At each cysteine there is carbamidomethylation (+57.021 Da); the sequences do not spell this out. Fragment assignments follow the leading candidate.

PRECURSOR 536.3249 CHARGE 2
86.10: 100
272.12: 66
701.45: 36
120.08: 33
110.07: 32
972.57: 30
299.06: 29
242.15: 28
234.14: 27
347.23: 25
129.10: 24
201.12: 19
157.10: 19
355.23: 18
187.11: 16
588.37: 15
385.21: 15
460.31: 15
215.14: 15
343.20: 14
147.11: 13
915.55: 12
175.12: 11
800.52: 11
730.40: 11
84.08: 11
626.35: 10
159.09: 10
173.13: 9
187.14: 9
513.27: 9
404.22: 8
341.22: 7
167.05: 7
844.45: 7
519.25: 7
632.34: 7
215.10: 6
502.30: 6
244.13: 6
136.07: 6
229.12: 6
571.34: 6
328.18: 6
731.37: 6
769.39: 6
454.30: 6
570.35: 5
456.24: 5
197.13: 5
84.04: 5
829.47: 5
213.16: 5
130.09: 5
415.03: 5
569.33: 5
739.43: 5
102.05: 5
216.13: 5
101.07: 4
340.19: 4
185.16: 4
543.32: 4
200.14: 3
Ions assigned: y1+ = 147.11, y2+ = 234.14, y3+ = 347.23, y4+ = 460.31, y5+ = 588.37, y6+ = 701.45, y7+ = 800.52, y8+ = 915.55, y9+ = 972.57, b2+ = 157.10, b3+ = 272.12, y1-NH3+ = 130.09, y2-H2O+ = 216.13, y5-NH3+ = 571.34, a2+ = 129.10, a3+ = 244.13, int IS-CO = 173.13, int VL-CO = 185.16, int DV-CO = 187.11, int IS = 201.12, int VL = 213.16, int DV = 215.10, int LQ = 242.15, int DVL = 328.18, int VLQ = 341.22, int LQI = 355.23, int GDVL = 385.21, int VLQI = 454.30, int DVLQ = 456.24, imm(Q-NH3) = 84.04, imm(K-NH3) = 84.08, imm(L/I) = 86.10, imm(Q) = 101.07
Peptide: VGDVLQIISK - 0.99
Modifications: none
Precursor error: +1.6 ppm
Matched intensity: 66%
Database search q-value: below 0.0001
Protein: Glutathione synthetase (MEDL_14301, A0A8S3QSP1)
Observed mass: 1070.635 Da
Residues whose order the peaks leave open: none
Likely also present: ITSLWHTSLFNAHIDTQR (4+), giving y1+ = 175.12, b2+ = 215.14, y3+ = 404.22, y4+ = 519.25, y5+ = 632.34, y6+ = 769.39

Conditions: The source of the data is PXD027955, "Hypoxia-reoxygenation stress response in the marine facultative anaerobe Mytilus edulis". The analysed material came from Mytilus edulis. The sample: material: digestive gland mitochondria; extract: phosphoprotein enrichment; treatment: normoxic control. Proteins were cut into peptides with trypsin. Instrument for these spectra: Q Exactive.